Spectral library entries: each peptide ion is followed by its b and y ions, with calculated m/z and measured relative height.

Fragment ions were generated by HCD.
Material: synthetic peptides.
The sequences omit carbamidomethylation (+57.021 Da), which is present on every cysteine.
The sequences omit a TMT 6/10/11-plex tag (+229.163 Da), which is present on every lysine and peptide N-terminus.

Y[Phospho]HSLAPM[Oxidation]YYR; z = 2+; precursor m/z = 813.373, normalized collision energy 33
175.119 (Intensität 410) = y1
338.182 (Intensität 150) = y2
441.210 (Intensität 140) = b5^2
473.200 (Intensität 470) = b1
489.736 (Intensität 40) = b6^2
501.246 (Intensität 150) = y3
563.254 (Intensität 100) = b7^2
577.277 (Intensität 40) = y9^2
610.259 (Intensität 270) = b2
644.785 (Intensität 50) = b8^2
697.291 (Intensität 150) = b3
726.317 (Intensität 40) = b9^2
745.334 (Intensität 360) = y5
810.375 (Intensität 380) = b4
816.371 (Intensität 160) = y6
881.412 (Intensität 999) = b5
929.455 (Intensität 50) = y7
1016.487 (Intensität 100) = y8
1125.500 (Intensität 30) = b7
1153.546 (Intensität 120) = y9
1451.627 (Intensität 50) = b9

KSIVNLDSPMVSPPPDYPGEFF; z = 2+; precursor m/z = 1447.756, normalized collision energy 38
166.086 (Intensität 60) = y1
313.155 (Intensität 130) = y2
587.428 (Intensität 539) = b1
596.271 (Intensität 699) = y5
674.460 (Intensität 410) = b2
759.335 (Intensität 280) = y6
787.544 (Intensität 440) = b3
821.984 (Intensität 80) = b11^2
865.500 (Intensität 60) = b12^2
886.613 (Intensität 450) = b4
971.415 (Intensität 110) = y8
1000.656 (Intensität 490) = b5
1068.467 (Intensität 829) = y9
1113.740 (Intensität 230) = b6
1165.520 (Intensität 480) = y10
1228.767 (Intensität 999) = b7
1252.552 (Intensität 20) = y11
1315.799 (Intensität 330) = b8
1412.851 (Intensität 30) = b9
1543.892 (Intensität 160) = b10
1642.960 (Intensität 90) = b11
1729.992 (Intensität 40) = b12

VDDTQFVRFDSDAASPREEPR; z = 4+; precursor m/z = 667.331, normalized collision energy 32
175.119 (Intensität 93) = y1
272.172 (Intensität 999) = y2
329.239 (Intensität 21) = b1
392.209 (Intensität 21) = y6^2
401.214 (Intensität 21) = y3
435.725 (Intensität 10) = y7^2
444.266 (Intensität 51) = b2
506.762 (Intensität 494) = y9^2
530.257 (Intensität 21) = y4
559.292 (Intensität 216) = b3
595.822 (Intensität 41) = b8^2
607.792 (Intensität 103) = y11^2
665.305 (Intensität 41) = y12^2
703.343 (Intensität 227) = y18^3
713.022 (Intensität 21) = b17^3
726.870 (Intensität 93) = b10^2
738.839 (Intensität 62) = y13^2
741.686 (Intensität 41) = y19^3
756.036 (Intensität 62) = b18^3
770.386 (Intensität 10) = b11^2
780.028 (Intensität 21) = y20^3
788.399 (Intensität 62) = b5
799.050 (Intensität 690) = b19^3
827.899 (Intensität 350) = b12^2
863.418 (Intensität 72) = b13^2
898.936 (Intensität 31) = b14^2
935.467 (Intensität 21) = b6
942.452 (Intensität 21) = b15^2

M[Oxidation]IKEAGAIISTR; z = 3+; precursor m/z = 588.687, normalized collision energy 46
175.119 (Intensität 999) = y1
276.167 (Intensität 160) = y2
363.199 (Intensität 180) = y3
377.206 (Intensität 80) = b1
424.277 (Intensität 20) = b3^2
459.256 (Intensität 80) = y9^2
476.283 (Intensität 160) = y4
488.799 (Intensität 30) = b4^2
490.290 (Intensität 20) = b2
524.317 (Intensität 20) = b5^2
552.828 (Intensität 120) = b6^2
588.347 (Intensität 160) = b7^2
589.367 (Intensität 120) = y5
637.885 (Intensität 170) = y10^2
644.889 (Intensität 30) = b8^2
660.404 (Intensität 90) = y6
694.427 (Intensität 160) = y11^2
701.431 (Intensität 10) = b9^2
717.425 (Intensität 280) = y7
744.947 (Intensität 40) = b10^2
788.462 (Intensität 430) = y8
917.505 (Intensität 230) = y9
1274.763 (Intensität 20) = y10

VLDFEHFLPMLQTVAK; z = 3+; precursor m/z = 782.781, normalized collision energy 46
329.239 (Intensität 210) = b1
376.276 (Intensität 230) = y1
442.323 (Intensität 100) = b2
447.313 (Intensität 260) = y2
485.763 (Intensität 350) = b6^2
546.381 (Intensität 110) = y3
557.350 (Intensität 839) = b3
559.298 (Intensität 30) = b7^2
647.429 (Intensität 140) = y4
704.418 (Intensität 350) = b4
775.488 (Intensität 40) = y5
833.461 (Intensität 999) = b5
888.572 (Intensität 40) = y6
970.520 (Intensität 90) = b6
1116.665 (Intensität 20) = y8
1117.588 (Intensität 30) = b7

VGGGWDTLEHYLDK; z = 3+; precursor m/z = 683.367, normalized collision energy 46
329.239 (Intensität 310) = b1
376.276 (Intensität 949) = y1
386.260 (Intensität 140) = b2
443.282 (Intensität 170) = b3
452.758 (Intensität 20) = y5^2
491.303 (Intensität 370) = y2
500.303 (Intensität 460) = b4
604.387 (Intensität 470) = y3
686.382 (Intensität 230) = b5
767.450 (Intensität 310) = y4
801.409 (Intensität 999) = b6
803.409 (Intensität 110) = y11^2
860.431 (Intensität 20) = y13^2
902.457 (Intensität 340) = b7
1015.541 (Intensität 130) = b8
1033.552 (Intensität 20) = y6
1144.584 (Intensität 100) = b9

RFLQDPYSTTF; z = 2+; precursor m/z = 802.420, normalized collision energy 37
166.086 (Intensität 90) = y1
267.134 (Intensität 100) = y2
386.271 (Intensität 40) = b1
445.258 (Intensität 999) = b5^2
493.785 (Intensität 120) = b6^2
533.340 (Intensität 10) = b2
575.316 (Intensität 100) = b7^2
618.832 (Intensität 70) = b8^2
669.356 (Intensität 30) = b9^2
715.330 (Intensität 30) = y6
719.880 (Intensität 30) = b10^2
774.482 (Intensität 70) = b4
889.509 (Intensität 619) = b5
986.562 (Intensität 20) = b6
1149.625 (Intensität 50) = b7
1236.657 (Intensität 20) = b8
1337.705 (Intensität 20) = b9

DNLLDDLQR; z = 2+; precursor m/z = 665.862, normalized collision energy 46
175.119 (Intensität 999) = y1
303.178 (Intensität 120) = y2
345.197 (Intensität 529) = b1
416.262 (Intensität 719) = y3
459.240 (Intensität 839) = b2
531.289 (Intensität 380) = y4
572.324 (Intensität 589) = b3
646.315 (Intensität 60) = y5
685.408 (Intensität 120) = b4
759.400 (Intensität 40) = y6
800.435 (Intensität 240) = b5
872.484 (Intensität 20) = y7
915.462 (Intensität 360) = b6
986.527 (Intensität 70) = y8

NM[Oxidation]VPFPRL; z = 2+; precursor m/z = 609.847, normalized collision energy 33
132.102 (Intensität 31) = y1
288.203 (Intensität 46) = y2
315.192 (Intensität 61) = y5^2
344.213 (Intensität 538) = b1
385.256 (Intensität 353) = y3
491.249 (Intensität 338) = b2
532.324 (Intensität 46) = y4
544.300 (Intensität 630) = b7^2
590.317 (Intensität 983) = b3
629.377 (Intensität 999) = y5
687.370 (Intensität 77) = b4
728.445 (Intensität 292) = y6
834.438 (Intensität 707) = b5
875.481 (Intensität 77) = y7

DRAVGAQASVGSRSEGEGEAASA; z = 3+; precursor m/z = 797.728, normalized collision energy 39
177.087 (Intensität 999) = y2
248.124 (Intensität 69) = y3
251.153 (Intensität 111) = b2^2
286.671 (Intensität 42) = b3^2
345.197 (Intensität 166) = b1
364.716 (Intensität 42) = b5^2
400.235 (Intensität 83) = b6^2
464.264 (Intensität 527) = b7^2
499.783 (Intensität 263) = b8^2
501.298 (Intensität 83) = b2
543.299 (Intensität 375) = b9^2
572.335 (Intensität 28) = b3
592.833 (Intensität 97) = b10^2
621.344 (Intensität 83) = b11^2
664.860 (Intensität 83) = b12^2
671.404 (Intensität 28) = b4
728.425 (Intensität 42) = b5
742.910 (Intensität 83) = b13^2
799.462 (Intensität 69) = b6
850.948 (Intensität 180) = b15^2
879.458 (Intensität 42) = b16^2
927.521 (Intensität 69) = b7
943.980 (Intensität 208) = b17^2
972.490 (Intensität 291) = b18^2
998.558 (Intensität 28) = b8
1037.012 (Intensität 818) = b19^2
1072.530 (Intensität 222) = b20^2
1108.049 (Intensität 83) = b21^2
1184.658 (Intensität 28) = b10
1207.519 (Intensität 69) = y13
1241.680 (Intensität 28) = b11
1306.587 (Intensität 28) = y14
1393.619 (Intensität 42) = y15
1464.656 (Intensität 28) = y16

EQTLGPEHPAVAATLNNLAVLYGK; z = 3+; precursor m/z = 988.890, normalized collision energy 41
359.213 (Intensität 230) = b1
376.276 (Intensität 340) = y1
433.297 (Intensität 609) = y2
487.271 (Intensität 230) = b2
561.293 (Intensität 859) = b8^2
588.319 (Intensität 559) = b3
596.361 (Intensität 579) = y3
609.819 (Intensität 320) = b9^2
645.338 (Intensität 589) = b10^2
694.872 (Intensität 320) = b11^2
701.403 (Intensität 509) = b4
709.445 (Intensität 519) = y4
730.391 (Intensität 270) = b12^2
758.425 (Intensität 759) = b5
765.909 (Intensität 110) = b13^2
808.513 (Intensität 250) = y5
816.433 (Intensität 40) = b14^2
855.477 (Intensität 50) = b6
872.975 (Intensität 20) = b15^2
879.550 (Intensität 250) = y6
929.997 (Intensität 30) = b16^2
984.520 (Intensität 999) = b7
992.634 (Intensität 70) = y7
1106.677 (Intensität 50) = y8
1121.579 (Intensität 330) = b8
1220.720 (Intensität 40) = y9
1289.669 (Intensität 30) = b10